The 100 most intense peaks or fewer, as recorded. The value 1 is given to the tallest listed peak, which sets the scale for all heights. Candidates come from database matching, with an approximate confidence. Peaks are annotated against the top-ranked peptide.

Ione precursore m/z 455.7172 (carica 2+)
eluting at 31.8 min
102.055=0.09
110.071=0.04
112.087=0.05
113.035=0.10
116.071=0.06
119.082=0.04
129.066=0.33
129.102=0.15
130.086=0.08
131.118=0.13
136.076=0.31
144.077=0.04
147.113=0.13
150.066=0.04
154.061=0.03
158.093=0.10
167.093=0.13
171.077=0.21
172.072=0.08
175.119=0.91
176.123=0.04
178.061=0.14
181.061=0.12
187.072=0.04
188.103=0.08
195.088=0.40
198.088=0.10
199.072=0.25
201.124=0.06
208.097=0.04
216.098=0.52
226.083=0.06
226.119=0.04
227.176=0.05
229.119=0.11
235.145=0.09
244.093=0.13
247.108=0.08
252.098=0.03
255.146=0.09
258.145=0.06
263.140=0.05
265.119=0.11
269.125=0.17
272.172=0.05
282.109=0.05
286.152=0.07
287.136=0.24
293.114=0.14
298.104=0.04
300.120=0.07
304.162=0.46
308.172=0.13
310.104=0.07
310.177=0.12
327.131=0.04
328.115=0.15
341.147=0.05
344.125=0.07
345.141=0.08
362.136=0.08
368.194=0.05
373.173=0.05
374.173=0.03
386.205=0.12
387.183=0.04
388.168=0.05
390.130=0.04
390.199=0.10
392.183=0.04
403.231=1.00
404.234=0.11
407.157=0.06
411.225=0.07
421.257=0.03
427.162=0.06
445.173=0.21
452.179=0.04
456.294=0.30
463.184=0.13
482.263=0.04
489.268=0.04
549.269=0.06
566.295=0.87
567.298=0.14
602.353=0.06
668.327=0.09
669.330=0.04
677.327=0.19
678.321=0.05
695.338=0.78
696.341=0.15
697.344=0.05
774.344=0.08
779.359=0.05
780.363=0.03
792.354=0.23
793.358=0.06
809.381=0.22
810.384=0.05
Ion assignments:
y(1) +R 175.119
y(2) +E 304.162
y(3) +V 403.231
y(4) +Y 566.295
y(5) +E 695.338
y(6) +N 809.381
b(2) +TN 216.098
b(3) +E 345.141
y(1)-NH3 158.093
y(2)-H2O 286.152
y(2)-NH3 287.136
y(3)-NH3 386.205
y(4)-NH3 549.269
y(5)-H2O 677.327
y(6)-NH3 792.354
b(2)-H2O 198.088
b(2)-NH3 199.072
b(3)-H2O 327.131
b(3)-NH3 328.115
a(2) 188.103
internal VE-CO 201.124
internal NE-H2O 226.083
internal VE 229.119
internal YV-CO 235.145
internal NE 244.093
internal YV 263.140
internal EY-CO 265.119
internal EY 293.114
internal EYV-H2O 374.173
internal EYV 392.183
internal NEY 407.157
E immonium 102.055
R-NH3 immonium 112.087
Y immonium 136.076
y(1) isotope 176.123
y(3) isotope 404.234
y(4) isotope 567.298
y(5) isotope 696.341
y(5) 2nd isotope 697.344
y(6)-NH3 isotope 793.358
y(6) isotope 810.384
First choice: TNEYVER
Confidence in the match: confident, 99%
Precursor mass error: +0.7 ppm
Bonds covered: 6 of 6
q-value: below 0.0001
Order not fixed by the main ion series: none

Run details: This one is from Fusobacterium nucleatum subsp. nucleatum ATCC 23726. Recorded for this sample: strain: ATCC 23726; material: cells; genome: NZ_CP028109.1. enzyme=trypsin. Which instrument and fragmentation? Orbitrap Fusion and HCD.